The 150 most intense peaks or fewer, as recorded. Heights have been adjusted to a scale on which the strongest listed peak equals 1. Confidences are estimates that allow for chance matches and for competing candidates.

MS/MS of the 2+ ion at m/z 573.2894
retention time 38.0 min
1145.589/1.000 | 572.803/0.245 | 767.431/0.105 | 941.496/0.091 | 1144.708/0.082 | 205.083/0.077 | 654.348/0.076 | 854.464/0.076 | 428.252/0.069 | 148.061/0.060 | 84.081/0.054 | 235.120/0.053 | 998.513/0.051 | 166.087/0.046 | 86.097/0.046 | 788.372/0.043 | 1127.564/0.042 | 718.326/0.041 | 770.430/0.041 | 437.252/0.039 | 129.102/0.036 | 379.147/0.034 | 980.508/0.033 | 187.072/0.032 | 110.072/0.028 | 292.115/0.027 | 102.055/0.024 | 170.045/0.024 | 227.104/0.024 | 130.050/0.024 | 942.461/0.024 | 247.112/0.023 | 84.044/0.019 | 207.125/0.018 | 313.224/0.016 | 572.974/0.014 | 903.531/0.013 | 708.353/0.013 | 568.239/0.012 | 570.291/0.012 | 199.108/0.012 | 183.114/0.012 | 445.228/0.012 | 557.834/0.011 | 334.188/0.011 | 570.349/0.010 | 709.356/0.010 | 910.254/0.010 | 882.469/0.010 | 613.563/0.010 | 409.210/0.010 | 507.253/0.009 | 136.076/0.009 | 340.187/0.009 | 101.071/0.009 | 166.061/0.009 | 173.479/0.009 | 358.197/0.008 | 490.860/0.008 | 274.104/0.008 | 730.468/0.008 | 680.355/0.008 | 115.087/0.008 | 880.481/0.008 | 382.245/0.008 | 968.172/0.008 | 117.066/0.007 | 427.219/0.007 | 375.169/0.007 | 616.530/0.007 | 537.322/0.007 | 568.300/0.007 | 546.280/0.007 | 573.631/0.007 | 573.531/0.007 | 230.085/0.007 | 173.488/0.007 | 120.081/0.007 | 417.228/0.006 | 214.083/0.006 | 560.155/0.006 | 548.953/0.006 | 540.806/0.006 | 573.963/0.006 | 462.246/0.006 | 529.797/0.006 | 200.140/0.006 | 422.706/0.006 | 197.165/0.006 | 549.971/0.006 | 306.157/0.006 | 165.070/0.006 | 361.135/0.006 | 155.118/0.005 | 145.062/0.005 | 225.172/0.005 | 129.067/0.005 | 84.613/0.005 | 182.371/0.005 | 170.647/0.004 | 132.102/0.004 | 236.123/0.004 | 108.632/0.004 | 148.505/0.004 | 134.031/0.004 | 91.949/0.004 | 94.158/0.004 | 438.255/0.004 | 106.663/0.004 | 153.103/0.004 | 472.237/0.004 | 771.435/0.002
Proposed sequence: KALDPEISSGE (0.99)
PTMs: none; Calculated monoisotopic mass: 1144.5612 Da; Error: +2.7 ppm; Share of listed intensity explained: 31%; Cleavages seen: 8 of 10; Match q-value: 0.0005; Measured neutral mass: 1144.564 Da; Residues the ladder does not order: K1-A2, P5-E6
Identified fragments: imm(E-18) 84.044, imm(K-17) 84.081, imm(L/I) 86.097, imm(E) 102.055, y1-18 130.050, y1 148.061, b2-17 183.114, y2-18 187.072, b2 200.140, y2 205.083, y3-18 274.104, y3 292.115, b3 313.224, internal PEI 340.187, y4-18 361.135, y4 379.147, internal PEIS 427.219, b4 428.252, b9-18(2+) 462.246, b6 654.348, y7 718.326, b7 767.431, b8 854.464, b9 941.496, b10-18 980.508, b10 998.513
Probably mixed in: VM[Oxidation]QPHVPHAI/2 at m/z 572.80, with y1 132.102, b2 247.112, b3 375.169, y4 437.252, b6 708.353, y7 770.430, b8 942.461

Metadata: Taxonomy: Homo sapiens. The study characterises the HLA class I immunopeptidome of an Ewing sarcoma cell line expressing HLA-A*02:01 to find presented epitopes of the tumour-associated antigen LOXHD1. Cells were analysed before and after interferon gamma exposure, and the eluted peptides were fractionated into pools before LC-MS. Digestion: none; peptides measured without protease treatment. Note that the instrument was Orbitrap Fusion.